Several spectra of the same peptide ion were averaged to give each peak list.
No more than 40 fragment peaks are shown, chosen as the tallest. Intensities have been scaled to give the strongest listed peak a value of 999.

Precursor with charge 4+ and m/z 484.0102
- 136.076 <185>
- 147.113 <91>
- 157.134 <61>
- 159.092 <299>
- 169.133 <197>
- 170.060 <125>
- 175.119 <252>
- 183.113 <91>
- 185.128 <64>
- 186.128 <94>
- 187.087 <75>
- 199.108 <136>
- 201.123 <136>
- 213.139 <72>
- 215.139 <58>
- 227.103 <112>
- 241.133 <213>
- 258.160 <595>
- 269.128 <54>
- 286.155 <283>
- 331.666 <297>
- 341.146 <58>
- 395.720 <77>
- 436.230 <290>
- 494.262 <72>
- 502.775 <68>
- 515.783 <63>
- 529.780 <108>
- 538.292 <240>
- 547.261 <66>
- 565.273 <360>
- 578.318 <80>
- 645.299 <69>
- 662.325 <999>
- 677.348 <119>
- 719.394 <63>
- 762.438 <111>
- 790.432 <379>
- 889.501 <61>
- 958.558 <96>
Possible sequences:
* WVLASRPHGAPVPENFR (probable, 90%)
Stretches of unproven order: W1-V2, L3-G9, P11-V12, N15-F16
Assigned peaks: 175.12 is y1 | 436.23 is y3 | 565.27 is y4 | 662.33 is y5 | 331.67 is y5(2+) | 286.16 is b2 | 502.78 is b9(2+) | 538.29 is b10(2+) | 547.26 is y4-H2O | 645.30 is y5-NH3 | 494.26 is b9-NH3(2+) | 529.78 is b10-NH3(2+) | 258.16 is a2 | 157.13 is int. LA-CO | 185.13 is int. LA | 199.11 is int. PE-CO | 227.10 is int. PE | 341.15 is int. PEN | 159.09 is imm(W)

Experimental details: Species of origin: Escherichia coli. Fragmentation mode: HCD.